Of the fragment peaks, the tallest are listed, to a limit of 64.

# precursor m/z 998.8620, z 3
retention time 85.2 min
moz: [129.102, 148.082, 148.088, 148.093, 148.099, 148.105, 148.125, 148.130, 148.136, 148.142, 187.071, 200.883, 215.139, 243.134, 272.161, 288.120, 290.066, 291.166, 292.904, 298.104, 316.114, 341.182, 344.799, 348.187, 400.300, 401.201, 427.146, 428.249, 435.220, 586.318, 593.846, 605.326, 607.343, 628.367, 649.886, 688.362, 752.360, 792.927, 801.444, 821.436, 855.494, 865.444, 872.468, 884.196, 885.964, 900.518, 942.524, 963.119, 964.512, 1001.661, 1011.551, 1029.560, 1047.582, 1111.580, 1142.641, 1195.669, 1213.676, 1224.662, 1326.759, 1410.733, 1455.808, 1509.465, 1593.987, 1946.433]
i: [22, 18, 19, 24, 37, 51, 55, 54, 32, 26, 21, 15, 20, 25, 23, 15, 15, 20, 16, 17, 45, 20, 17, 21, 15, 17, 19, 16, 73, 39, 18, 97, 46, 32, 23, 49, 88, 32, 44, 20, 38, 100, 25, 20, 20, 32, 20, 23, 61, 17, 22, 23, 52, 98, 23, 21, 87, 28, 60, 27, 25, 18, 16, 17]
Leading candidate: TGLSLGVKDASLAIEEGEIFVIM[+15.9949]GLSGSGK, near certain
Modified residues: oxidation on M23
Chemical formula: C131H220N32O45S
Calculated monoisotopic mass: 2993.5631 Da
Neutral mass: 2993.564 Da
Peak annotations: y1-H2O = 129.102, internal DA = 187.071, internal IE-CO = 215.139, internal IE = 243.134, b3 = 272.161, y3 = 291.166, internal EEG-H2O = 298.104, internal EEG = 316.114, b4-H2O = 341.182, y4 = 348.187, y5 = 435.220, y7 = 605.326, b13(2+) = 607.343, b7 = 628.367, y8-CH4SO = 688.362, y8 = 752.360, b16(2+) = 792.927, y9-CH4SO = 801.444, b17(2+) = 821.436, y9 = 865.444, b18(2+) = 885.964, y10-CH4SO = 900.518, b10 = 942.524, y10 = 964.512, b11-H2O = 1011.551, b11 = 1029.560, y11-CH4SO = 1047.582, y11 = 1111.580, b12 = 1142.641, b13-H2O = 1195.669, b13 = 1213.676, y12 = 1224.662, b14 = 1326.759, y14 = 1410.733, b15 = 1455.808

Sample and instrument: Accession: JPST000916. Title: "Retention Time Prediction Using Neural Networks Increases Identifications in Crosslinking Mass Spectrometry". The sample was obtained from Escherichia coli. Digestion protease: trypsin. Instrument of acquisition: Q Exactive.